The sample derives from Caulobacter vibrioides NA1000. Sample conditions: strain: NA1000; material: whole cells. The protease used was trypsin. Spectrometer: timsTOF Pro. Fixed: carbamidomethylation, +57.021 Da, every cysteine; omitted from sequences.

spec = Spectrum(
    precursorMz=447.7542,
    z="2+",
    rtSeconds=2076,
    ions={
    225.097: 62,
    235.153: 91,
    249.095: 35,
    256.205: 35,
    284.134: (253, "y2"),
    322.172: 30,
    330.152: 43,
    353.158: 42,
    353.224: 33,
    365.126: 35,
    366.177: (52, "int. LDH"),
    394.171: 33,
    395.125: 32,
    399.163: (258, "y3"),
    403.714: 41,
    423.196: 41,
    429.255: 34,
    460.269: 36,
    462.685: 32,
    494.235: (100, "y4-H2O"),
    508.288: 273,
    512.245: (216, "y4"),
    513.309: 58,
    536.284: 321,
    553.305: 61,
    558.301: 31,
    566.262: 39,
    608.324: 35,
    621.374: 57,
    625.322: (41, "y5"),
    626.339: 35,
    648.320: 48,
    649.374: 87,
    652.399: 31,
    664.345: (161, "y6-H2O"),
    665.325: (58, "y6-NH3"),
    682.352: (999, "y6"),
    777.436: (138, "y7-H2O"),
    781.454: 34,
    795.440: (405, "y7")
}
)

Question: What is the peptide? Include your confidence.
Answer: VLGLLDHQ (99%)

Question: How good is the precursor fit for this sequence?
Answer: m/z (calc) = 447.7558; error = -3.6 ppm.

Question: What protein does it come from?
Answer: Acyl-CoA dehydrogenase (CCNA_02128, A0A0H3CB66), residues 394 to 401.

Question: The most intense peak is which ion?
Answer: At m/z 682.352: y6, corresponding to the last 6 residues (GLLDHQ), charge 1+.

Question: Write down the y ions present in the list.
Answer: y2, y3, y4, y5, y6 and y7.